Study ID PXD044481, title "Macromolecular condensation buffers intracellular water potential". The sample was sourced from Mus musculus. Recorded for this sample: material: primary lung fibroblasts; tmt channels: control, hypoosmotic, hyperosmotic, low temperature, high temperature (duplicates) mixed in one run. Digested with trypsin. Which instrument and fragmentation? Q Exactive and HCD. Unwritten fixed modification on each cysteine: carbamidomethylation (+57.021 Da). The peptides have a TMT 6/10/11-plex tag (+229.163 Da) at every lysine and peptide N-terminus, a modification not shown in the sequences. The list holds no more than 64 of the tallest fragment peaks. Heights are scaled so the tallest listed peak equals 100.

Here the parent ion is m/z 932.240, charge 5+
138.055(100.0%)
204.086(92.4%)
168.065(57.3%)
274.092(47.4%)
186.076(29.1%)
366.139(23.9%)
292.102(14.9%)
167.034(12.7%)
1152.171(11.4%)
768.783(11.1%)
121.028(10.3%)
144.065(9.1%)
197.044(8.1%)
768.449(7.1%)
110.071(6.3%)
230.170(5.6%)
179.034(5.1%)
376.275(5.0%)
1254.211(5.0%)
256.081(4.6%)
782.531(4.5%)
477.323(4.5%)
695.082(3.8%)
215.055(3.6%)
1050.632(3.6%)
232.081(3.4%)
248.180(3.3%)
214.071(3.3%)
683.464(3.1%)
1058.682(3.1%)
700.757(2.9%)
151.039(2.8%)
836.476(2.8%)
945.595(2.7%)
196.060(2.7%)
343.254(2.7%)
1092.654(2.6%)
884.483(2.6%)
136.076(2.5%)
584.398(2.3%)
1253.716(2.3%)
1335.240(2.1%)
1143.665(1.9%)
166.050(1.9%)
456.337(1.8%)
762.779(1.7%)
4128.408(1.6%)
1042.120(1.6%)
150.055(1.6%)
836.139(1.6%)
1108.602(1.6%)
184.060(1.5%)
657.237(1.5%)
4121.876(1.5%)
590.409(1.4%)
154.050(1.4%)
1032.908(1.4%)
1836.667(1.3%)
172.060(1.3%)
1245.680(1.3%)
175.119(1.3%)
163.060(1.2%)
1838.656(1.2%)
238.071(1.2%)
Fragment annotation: 110.071 [H immonium]; 136.076 [Y immonium]; 138.055 [HexNAc fragment oxonium]; 144.065 [HexNAc fragment oxonium]; 168.065 [HexNAc-2H2O oxonium]; 186.076 [HexNAc-H2O oxonium]; 204.086 [HexNAc oxonium]; 230.170 [intact tag]; 343.254 [b1]; 366.139 [HexHexNAc oxonium]; 376.275 [y1]; 456.337 [b2]; 477.323 [y2]; 584.398 [b3]; 590.409 [y3]; 683.464 [b4]; 700.757 [Y0^3]; 768.449 [Y1^3]; 768.783 [Y1^3 iso1]; 782.531 [b5]; 836.139 [Y2^3]; 836.476 [Y2^3 iso1]; 945.595 [b6]; 1050.632 [Y0^2]; 1058.682 [b7]; 1152.171 [Y1^2]; 1253.716 [Y2^2]; 1254.211 [Y2^2 iso1]
Hits:
1) LLQVVYLHSNNITK with an N-glycan of about 2556 Da, composition not settled, taking the precursor as the M+1 isotope peak: high, 90%
Neutral mass: 4656.164 Da